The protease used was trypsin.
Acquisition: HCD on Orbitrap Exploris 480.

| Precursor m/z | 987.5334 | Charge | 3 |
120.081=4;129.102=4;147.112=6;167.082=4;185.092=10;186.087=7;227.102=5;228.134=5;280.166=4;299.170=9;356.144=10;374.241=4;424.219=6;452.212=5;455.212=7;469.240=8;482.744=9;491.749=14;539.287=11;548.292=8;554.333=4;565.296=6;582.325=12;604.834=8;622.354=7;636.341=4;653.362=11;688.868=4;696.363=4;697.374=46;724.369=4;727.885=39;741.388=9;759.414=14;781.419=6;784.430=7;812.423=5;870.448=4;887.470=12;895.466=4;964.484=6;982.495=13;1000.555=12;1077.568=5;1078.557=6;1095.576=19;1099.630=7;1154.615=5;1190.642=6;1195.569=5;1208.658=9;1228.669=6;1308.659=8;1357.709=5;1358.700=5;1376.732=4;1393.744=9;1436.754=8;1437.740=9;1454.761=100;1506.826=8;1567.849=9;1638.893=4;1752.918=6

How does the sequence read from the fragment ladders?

The precursor ion (m/z 987.5334, charge 3+) has a neutral mass of 2959.578 Da.

y series, C-terminal end first, starting from the mass of water plus a proton (19.018):
y1 147.112: +128.094 = K
y3 374.241: +227.129 = a gap, perhaps A + R, or L/I + N, or Q + V
y5 622.354: +248.113 = a gap, perhaps F + T
y6 759.414: +137.060 = H
y7 887.470: +128.056 = Q
y8 1000.555: +113.085 = L/I
y9 1099.630: +99.075 = V
y10 1228.669: +129.039 = E
y11 1357.709: +129.040 = E
y12 1454.761: +97.052 = P
y13 1567.849: +113.088 = L/I
y14 1638.893: +71.044 = A
y15 1752.918: +114.025 = N
Interval from the last y ion to the full peptide (MH+): 1207.67 = a stretch of undetermined residues

b series, reading in from the N-terminus, initial value a proton (1.007):
b2 185.092: +184.085 = a gap, perhaps P + S
b(n) 469.240: +284.148 = a gap, perhaps Q + R
b(n) 582.325: +113.085 = L/I
b(n) 653.362: +71.037 = A
b(n) 781.419: +128.057 = a gap, perhaps Q, or A + G
b(n) 895.466: +114.047 = N
b(n) 982.495: +87.029 = S
b(n) 1095.576: +113.081 = L/I
b(n) 1208.658: +113.082 = L/I
b(n) 1393.744: +185.086 = a gap, perhaps A + N, or G + Q
b(n) 1506.826: +113.082 = L/I

So far the sequence reads <184.085><284.148>LA<128.057>NSLLNALPEEVLQH<248.113><227.129>K, with masses in place of the unread parts. Mass does not tell L from I, so L stands for either.

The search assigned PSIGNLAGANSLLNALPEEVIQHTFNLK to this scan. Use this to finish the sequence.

Gap 184.085 -> PS (184.085)
Gap 284.148 -> IGN (284.148)
Gap 128.057 -> GA (128.059)
Gap 248.113 -> TF (248.116)
Gap 227.129 -> NL (227.127)
The whole peptide comes to 2959.577 Da, against 2959.578 measured.

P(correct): 99%
Identified fragments:
- immonium F, 120.081
- y1-H2O, 129.102
- y1, 147.112
- b2-H2O, 167.082
- b2, 185.092
- internal AN, 186.087
- internal PE, 227.102
- internal NL, 228.134
- b3-H2O, 280.166
- internal NLA, 299.170
- internal PEE, 356.144
- y3, 374.241
- b5-NH3, 452.212
- internal PEEV, 455.212
- b5, 469.240
- b6-NH3, 565.296
- b6, 582.325
- y5, 622.354
- b7-NH3, 636.341
- b7, 653.362
- y12^2, 727.885
- y6, 759.414
- b9, 781.419
- y13^2, 784.430
- y7-NH3, 870.448
- y7, 887.470
- b10, 895.466
- b11-H2O, 964.484
- b11, 982.495
- y8, 1000.555
- b12-H2O, 1077.568
- b12-NH3, 1078.557
- b12, 1095.576
- y9, 1099.630
- y21^2, 1154.615
- b13-H2O, 1190.642
- b13, 1208.658
- y10, 1228.669
- y11, 1357.709
- b15, 1393.744
- y12-H2O, 1436.754
- y12-NH3, 1437.740
- y12, 1454.761
- b16, 1506.826
- y13, 1567.849
- y14, 1638.893
- y15, 1752.918